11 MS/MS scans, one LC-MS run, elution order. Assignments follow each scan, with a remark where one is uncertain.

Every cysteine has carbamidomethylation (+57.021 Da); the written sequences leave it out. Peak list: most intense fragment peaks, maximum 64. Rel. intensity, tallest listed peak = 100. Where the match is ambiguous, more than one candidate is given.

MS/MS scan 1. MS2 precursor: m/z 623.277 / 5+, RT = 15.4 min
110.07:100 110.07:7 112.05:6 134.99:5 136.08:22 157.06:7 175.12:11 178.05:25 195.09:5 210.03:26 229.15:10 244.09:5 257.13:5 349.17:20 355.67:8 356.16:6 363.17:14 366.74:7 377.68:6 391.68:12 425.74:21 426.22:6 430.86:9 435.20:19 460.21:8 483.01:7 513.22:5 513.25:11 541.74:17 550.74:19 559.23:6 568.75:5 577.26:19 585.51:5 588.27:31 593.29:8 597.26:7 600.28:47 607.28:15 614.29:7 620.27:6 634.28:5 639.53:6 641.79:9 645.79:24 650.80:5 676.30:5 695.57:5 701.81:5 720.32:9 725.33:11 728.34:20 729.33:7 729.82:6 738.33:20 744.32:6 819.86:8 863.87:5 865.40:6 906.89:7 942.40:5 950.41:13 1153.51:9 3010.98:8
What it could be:
1. SRSEQHGSSSGLSSSYGQHGSGSHQSSGHGR, probability 99%
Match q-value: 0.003 | Order not fixed by the main ion series: S1-E4, S9-G11, G17-Q18, G20-S23, G28-G30
Fragment matches: 110.07 is Imm-H, 136.08 is Imm-Y, 175.12 is y1, 195.09 is int. HG, 257.13 is y5 2+, 355.67 is y7-H2O 2+, 356.16 is y7-NH3 2+, 363.17 is b6 2+, 391.68 is b7 2+, 426.22 is y4, 430.86 is y13 3+, 435.20 is b8 2+, 460.21 is b4, 513.22 is b10-H2O 2+, 513.25 is y5, 541.74 is b11-H2O 2+, 550.74 is b11 2+, 577.26 is y12 2+, 588.27 is b5, 600.28 is y6, 607.28 is b12 2+, 641.79 is b13-H2O 2+, 645.79 is y13 2+, 650.80 is b13 2+, 725.33 is b6, 728.34 is y7, 729.82 is y15-NH3 2+, 738.33 is y15 2+, 819.86 is y16 2+, 865.40 is y8, 906.89 is y18 2+, 950.41 is y19 2+, 1153.51 is y12

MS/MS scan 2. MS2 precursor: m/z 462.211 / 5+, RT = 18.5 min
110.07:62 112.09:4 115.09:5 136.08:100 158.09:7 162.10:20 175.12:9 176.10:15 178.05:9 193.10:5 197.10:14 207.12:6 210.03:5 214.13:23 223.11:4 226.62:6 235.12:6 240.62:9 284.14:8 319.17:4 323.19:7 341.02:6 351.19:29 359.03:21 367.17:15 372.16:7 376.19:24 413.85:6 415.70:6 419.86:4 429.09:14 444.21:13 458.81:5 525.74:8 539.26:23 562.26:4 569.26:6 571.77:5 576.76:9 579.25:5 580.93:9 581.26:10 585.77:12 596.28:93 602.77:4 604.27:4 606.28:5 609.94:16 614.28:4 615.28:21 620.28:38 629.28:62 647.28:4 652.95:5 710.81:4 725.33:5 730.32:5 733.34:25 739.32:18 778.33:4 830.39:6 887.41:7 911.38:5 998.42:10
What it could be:
1. GRHESGSRQ[Deamidated]SSSYGPHGYGSGR, probability 90%
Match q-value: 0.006 | Order not fixed by the main ion series: G1-R2, G6-S11, S20-G21
Fragment matches: 110.07 is Imm-H, 112.09 is Imm-R-NH3, 136.08 is Imm-Y, 158.09 is y1-NH3, 175.12 is y1, 176.10 is b3 2+, 197.10 is b2-NH3, 207.12 is int. PH-CO, 214.13 is b2, 235.12 is int. PH, 240.62 is b4 2+, 284.14 is b5 2+, 319.17 is y3, 323.19 is a3, 351.19 is b3, 367.17 is y7 2+, 376.19 is y4, 415.70 is y8 2+, 419.86 is b12 3+, 444.21 is y9 2+, 458.81 is p-NH3 5+, 525.74 is y10 2+, 539.26 is y5, 569.26 is y11 2+, 576.76 is b11-H2O 2+, 579.25 is y6-NH3, 580.93 is y17 3+, 581.26 is y17 3+ M+1, 585.77 is b11 2+, 596.28 is y6, 606.28 is b6-H2O, 609.94 is y18 3+, 620.28 is b12-H2O 2+, 629.28 is b12 2+, 647.28 is y13-H2O 2+, 652.95 is y19 3+, 710.81 is b13 2+, 730.32 is b14-H2O 2+, 733.34 is y7, 739.32 is b14 2+, 830.39 is y8, 887.41 is y9

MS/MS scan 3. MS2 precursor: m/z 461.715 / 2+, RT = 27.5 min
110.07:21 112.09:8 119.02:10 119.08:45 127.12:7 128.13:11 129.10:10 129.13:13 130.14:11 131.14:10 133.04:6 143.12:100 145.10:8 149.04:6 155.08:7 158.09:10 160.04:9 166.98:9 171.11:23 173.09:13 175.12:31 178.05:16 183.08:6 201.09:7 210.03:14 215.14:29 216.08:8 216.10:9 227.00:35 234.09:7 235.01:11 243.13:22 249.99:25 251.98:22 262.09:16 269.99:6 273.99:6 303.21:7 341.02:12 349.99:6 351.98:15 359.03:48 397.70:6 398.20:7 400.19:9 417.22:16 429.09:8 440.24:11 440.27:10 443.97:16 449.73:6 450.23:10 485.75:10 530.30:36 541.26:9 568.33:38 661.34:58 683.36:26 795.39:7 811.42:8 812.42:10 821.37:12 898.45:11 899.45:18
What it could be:
1. TCMLNQR, probability 99%
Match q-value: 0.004 | Order not fixed by the main ion series: N5-Q6
Fragment matches: 112.09 is Imm-R-NH3, 133.04 is Imm-C(cam), 158.09 is y1-NH3, 175.12 is y1, 234.09 is a2, 262.09 is b2, 400.19 is y3-NH3, 417.22 is y3, 530.30 is y4, 661.34 is y5, 821.37 is y6

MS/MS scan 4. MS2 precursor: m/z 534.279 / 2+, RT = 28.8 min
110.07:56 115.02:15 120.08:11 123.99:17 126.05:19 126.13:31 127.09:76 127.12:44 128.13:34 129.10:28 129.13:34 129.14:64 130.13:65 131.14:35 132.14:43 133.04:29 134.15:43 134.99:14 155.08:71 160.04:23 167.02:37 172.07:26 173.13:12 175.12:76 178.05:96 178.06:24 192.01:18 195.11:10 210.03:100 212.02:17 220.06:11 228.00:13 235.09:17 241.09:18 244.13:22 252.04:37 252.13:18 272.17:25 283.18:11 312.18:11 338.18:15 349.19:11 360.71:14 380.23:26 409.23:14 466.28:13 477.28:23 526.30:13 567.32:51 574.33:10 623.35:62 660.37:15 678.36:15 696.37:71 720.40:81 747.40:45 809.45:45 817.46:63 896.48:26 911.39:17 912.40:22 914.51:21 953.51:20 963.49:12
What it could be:
1. NGSLETKYR, probability 99%
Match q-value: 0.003 | Order not fixed by the main ion series: none
Fragment matches: 172.07 is b2, 175.12 is y1, 241.09 is b3-H2O, 338.18 is y2, 466.28 is y3, 567.32 is y4, 678.36 is y5-H2O, 696.37 is y5, 809.45 is y6, 896.48 is y7, 953.51 is y8

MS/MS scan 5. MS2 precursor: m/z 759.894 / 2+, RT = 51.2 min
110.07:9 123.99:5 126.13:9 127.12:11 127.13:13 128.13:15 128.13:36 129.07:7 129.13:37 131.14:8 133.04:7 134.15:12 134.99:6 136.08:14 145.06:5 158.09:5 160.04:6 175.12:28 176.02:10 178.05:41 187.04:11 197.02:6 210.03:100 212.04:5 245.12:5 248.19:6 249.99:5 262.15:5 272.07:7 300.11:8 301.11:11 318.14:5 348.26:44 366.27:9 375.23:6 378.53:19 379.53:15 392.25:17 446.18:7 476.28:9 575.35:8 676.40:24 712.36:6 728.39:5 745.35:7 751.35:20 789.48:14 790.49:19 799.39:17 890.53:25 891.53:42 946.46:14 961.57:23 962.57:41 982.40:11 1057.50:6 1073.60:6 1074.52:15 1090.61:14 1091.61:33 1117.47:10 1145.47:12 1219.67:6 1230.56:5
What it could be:
1. AGN[Deamidated]GQEATITVTVTR, probability 98%
Order not fixed by the main ion series: A1-G2, N3-G4, V13-T14
Fragment matches: 129.07 is b2, 158.09 is y1-NH3, 175.12 is y1, 301.11 is b4, 375.23 is y3, 476.28 is y4, 575.35 is y5, 676.40 is y6, 789.48 is y7, 890.53 is y8, 961.57 is y9, 1090.61 is y10

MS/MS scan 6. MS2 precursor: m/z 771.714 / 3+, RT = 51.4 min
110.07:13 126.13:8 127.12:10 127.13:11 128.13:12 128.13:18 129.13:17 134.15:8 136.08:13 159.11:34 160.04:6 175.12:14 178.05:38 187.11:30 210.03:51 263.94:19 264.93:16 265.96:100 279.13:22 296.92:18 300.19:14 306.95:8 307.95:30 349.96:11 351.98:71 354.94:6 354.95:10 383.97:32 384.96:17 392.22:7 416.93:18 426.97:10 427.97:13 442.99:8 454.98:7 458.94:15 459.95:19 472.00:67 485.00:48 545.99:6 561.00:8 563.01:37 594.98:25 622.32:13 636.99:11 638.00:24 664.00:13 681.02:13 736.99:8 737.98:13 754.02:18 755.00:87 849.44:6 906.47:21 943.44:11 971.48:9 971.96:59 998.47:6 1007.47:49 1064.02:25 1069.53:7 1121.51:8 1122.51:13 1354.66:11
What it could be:
1. SVLAGGSCRAPSTYGGGLSVSSSR, probability 90%
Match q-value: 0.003 | Order not fixed by the main ion series: S1-V2, G6-A10, P11-T13, G16-L18, S19-S23
Fragment matches: 136.08 is Imm-Y, 159.11 is a2, 175.12 is y1, 187.11 is b2, 300.19 is b3, 622.32 is y6, 849.44 is y9, 906.47 is y10, 943.44 is y19 2+, 971.96 is y20 2+, 998.47 is y21-H2O 2+, 1007.47 is y21 2+, 1064.02 is y22 2+, 1069.53 is y11, 1354.66 is y14

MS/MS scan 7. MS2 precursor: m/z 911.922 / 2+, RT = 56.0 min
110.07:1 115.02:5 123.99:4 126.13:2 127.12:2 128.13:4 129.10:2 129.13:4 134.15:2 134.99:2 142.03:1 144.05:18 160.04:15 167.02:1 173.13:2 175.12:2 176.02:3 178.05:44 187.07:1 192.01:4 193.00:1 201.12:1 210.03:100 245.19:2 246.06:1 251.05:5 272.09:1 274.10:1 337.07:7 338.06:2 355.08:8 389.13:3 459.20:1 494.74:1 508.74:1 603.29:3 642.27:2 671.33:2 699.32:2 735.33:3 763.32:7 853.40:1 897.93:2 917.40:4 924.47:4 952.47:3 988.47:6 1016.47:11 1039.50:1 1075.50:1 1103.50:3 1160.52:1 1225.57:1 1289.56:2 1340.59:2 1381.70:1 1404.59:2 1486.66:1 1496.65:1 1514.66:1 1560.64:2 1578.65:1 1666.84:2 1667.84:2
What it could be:
1. VREAM[Oxidation]CPGVSGEDSSLL, probability 90%
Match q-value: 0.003 | Order not fixed by the main ion series: V1-M5, P7-G8
Fragment matches: 245.19 is y2, 459.20 is b8 2+, 508.74 is b9 2+, 603.29 is b5, 699.32 is b6-CH4SO, 735.33 is a6, 763.32 is b6, 853.40 is b8-CH4SO, 917.40 is b8, 952.47 is b9-CH4SO, 988.47 is a9, 1016.47 is b9, 1039.50 is b10-CH4SO, 1075.50 is a10, 1103.50 is b10, 1160.52 is b11, 1225.57 is b12-CH4SO, 1289.56 is b12, 1340.59 is b13-CH4SO, 1404.59 is b13, 1514.66 is b15-CH4SO, 1560.64 is b15-H2O, 1578.65 is b15

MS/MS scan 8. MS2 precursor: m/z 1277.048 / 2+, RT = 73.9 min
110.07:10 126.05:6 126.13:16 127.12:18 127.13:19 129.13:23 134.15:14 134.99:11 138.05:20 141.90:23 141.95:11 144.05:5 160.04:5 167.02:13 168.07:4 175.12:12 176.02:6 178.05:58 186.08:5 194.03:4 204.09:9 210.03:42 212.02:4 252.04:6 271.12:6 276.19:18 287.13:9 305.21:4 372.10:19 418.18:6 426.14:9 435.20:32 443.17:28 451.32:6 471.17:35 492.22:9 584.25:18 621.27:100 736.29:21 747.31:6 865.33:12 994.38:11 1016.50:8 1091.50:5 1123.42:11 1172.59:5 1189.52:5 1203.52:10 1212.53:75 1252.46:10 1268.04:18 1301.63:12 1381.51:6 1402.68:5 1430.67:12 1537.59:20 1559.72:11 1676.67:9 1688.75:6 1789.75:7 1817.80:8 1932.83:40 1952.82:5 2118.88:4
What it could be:
1. CN[Ammonia-loss]NVLYIRGVEEEEEDGEMRE, probability 35%
2. CNN[Ammonia-loss]VLYIRGVEEEEEDGEMRE, probability 35%
3. something else, probability 30%
Fragment matches (first sequence): 287.13 is y2-NH3, 372.10 is b3, 418.18 is y3-NH3, 435.20 is y3, 443.17 is a4, 471.17 is b4, 584.25 is b5, 621.27 is y5, 736.29 is y6, 747.31 is b6, 865.33 is y7, 994.38 is y8, 1016.50 is b8, 1091.50 is y18 2+, 1123.42 is y9, 1172.59 is b10, 1203.52 is b20 2+, 1252.46 is y10, 1268.04 is p-H2O 2+, 1301.63 is b11, 1381.51 is y11, 1402.68 is a12, 1430.67 is b12, 1537.59 is y13, 1559.72 is b13, 1676.67 is y14-NH3, 1688.75 is b14, 1789.75 is y15-NH3, 1817.80 is b15, 1932.83 is b16, 1952.82 is y16-NH3, 2118.88 is b18

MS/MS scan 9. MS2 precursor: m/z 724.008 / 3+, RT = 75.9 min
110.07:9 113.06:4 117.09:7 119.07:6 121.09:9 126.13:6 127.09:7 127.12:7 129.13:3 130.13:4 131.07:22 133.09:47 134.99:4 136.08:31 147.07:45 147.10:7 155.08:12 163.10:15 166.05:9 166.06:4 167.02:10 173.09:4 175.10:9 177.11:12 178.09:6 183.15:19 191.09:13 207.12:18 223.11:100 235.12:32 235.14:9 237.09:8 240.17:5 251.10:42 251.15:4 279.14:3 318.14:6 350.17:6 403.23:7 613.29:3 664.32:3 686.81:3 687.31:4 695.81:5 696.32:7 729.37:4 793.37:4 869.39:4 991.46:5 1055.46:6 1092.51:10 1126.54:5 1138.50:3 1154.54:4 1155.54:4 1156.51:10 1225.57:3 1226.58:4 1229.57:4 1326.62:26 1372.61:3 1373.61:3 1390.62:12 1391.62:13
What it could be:
1. SYVYGPIPHTFDRDWVAM[Oxidation], probability 90%
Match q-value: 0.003 | Order not fixed by the main ion series: S1-Y2, Y4-I7, P8-H9, F11-D12, R13-V16
Fragment matches: 110.07 is Imm-H, 136.08 is Imm-Y, 166.05 is y1, 173.09 is y2-CH4SO, 223.11 is a2, 237.09 is y2, 251.10 is b2, 318.14 is int. YGP, 350.17 is b3, 686.81 is y11-H2O 2+, 687.31 is y11-H2O 2+ M+1, 695.81 is y11 2+, 696.32 is y11 2+ M+1, 729.37 is y6-CH4SO, 793.37 is y6, 991.46 is y8-CH4SO, 1055.46 is y8, 1092.51 is y9-CH4SO, 1138.50 is y9-H2O, 1156.51 is y9, 1229.57 is y10-CH4SO, 1326.62 is y11-CH4SO, 1372.61 is y11-H2O, 1373.61 is y11-H2O M+1, 1390.62 is y11, 1391.62 is y11 M+1

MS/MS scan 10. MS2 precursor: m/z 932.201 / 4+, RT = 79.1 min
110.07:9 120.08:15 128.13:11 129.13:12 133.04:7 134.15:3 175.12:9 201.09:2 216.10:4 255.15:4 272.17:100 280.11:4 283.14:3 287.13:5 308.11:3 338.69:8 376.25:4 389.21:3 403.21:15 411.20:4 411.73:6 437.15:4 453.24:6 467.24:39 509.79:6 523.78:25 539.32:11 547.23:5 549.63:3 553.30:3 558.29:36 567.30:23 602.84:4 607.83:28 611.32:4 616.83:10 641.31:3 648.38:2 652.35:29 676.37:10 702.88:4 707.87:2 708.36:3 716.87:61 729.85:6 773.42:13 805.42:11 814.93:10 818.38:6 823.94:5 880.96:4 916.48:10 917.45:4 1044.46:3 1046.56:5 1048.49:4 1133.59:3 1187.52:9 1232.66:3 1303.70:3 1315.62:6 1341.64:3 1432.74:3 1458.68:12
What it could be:
1. QSIFRNIGTGVMQIETGPANHIFSCGADGTMKMR via the M+1 peak, probability 40%
2. something else, probability 60%
Fragment matches: 110.07 is Imm-H, 120.08 is Imm-F, 133.04 is Imm-C(cam), 175.12 is y1, 216.10 is b2, 707.87 is b13-H2O 2+, 708.36 is b13-NH3 2+, 716.87 is b13 2+, 773.42 is b14 2+, 1432.74 is b13

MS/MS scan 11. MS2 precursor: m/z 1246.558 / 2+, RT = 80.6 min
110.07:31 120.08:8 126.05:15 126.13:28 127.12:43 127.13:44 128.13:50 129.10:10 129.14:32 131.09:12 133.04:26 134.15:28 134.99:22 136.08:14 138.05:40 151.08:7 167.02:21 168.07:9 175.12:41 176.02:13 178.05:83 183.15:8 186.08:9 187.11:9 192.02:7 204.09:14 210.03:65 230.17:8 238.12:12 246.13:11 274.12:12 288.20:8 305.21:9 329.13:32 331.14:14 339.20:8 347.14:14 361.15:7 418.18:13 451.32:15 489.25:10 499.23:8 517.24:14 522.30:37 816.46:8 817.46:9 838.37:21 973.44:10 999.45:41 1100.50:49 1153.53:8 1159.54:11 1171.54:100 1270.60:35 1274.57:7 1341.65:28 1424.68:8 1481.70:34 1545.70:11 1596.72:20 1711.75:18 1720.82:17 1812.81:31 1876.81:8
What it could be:
1. VSCLGVTDDGM[Oxidation]AVATGSW[Dioxidation]DSFLR, probability 85%
2. something else, probability 15%
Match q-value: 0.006 | Order not fixed by the main ion series: V1-S2, L4-G5, T7-D9, G10-M11, G16-D19, S20-F21
Fragment matches: 120.08 is Imm-F, 133.04 is Imm-C(cam), 175.12 is y1, 187.11 is b2, 288.20 is y2, 329.13 is b3-H2O, 331.14 is int. CLG, 347.14 is b3, 361.15 is int. SCL, 418.18 is int. SCLG, 489.25 is a5, 499.23 is b5-H2O, 517.24 is b5, 522.30 is y4, 838.37 is y6-NH3, 999.45 is y8, 1100.50 is y9, 1153.53 is y10-H2O, 1171.54 is y10, 1270.60 is y11, 1341.65 is y12, 1424.68 is y13-CH4SO, 1481.70 is y14-CH4SO, 1545.70 is y14, 1596.72 is y15-CH4SO, 1711.75 is y16-CH4SO, 1812.81 is y17-CH4SO, 1876.81 is y17

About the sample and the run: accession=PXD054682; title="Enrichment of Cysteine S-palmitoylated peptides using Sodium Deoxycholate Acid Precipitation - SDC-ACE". The study covers Acyrthosiphon pisum and Mus musculus. Carbonate membrane enrichment, NEM blocking of free cysteines, Lys-C/trypsin digestion, TMTpro labelling, SDC acid precipitation, DTT de-palmitoylation and iodoacetamide alkylation, high-pH RP fractionation into 20 fractions; nanoLC C18, Orbitrap Exploris 480, HCD. The digesting enzyme was trypsin. Acquired with HCD fragmentation.